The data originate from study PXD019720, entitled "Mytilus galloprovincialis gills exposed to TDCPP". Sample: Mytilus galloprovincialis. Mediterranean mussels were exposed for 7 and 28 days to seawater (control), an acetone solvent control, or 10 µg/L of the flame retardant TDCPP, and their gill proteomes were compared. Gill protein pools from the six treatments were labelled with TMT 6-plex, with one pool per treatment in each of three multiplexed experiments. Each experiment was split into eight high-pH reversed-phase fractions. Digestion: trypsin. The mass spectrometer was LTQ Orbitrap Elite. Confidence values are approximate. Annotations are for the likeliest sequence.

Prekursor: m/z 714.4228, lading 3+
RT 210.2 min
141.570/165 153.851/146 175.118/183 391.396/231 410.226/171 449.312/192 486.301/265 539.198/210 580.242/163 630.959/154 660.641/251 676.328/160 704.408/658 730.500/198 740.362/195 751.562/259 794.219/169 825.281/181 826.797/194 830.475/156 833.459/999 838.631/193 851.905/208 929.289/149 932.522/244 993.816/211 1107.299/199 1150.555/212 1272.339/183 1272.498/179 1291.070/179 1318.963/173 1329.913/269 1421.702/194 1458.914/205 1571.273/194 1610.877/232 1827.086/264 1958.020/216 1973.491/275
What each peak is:
y1 +R	175.118
y4 +PTI	486.301
b4	704.408
b5 +E	833.459
b6 +V	932.522
Peptide call: [TMT6plex]-VFIDEVQQQILLPTIR
Assignment confidence: fairly confident
Molecular formula: C96[13C]4H166N23[15N]O27
Calculated monoisotopic mass: 2140.2459 Da
Explained intensity: 25%
Measured neutral mass: 2140.247 Da
Order not fixed by the main ion series: V1-D4, Q7-L12, P13-I15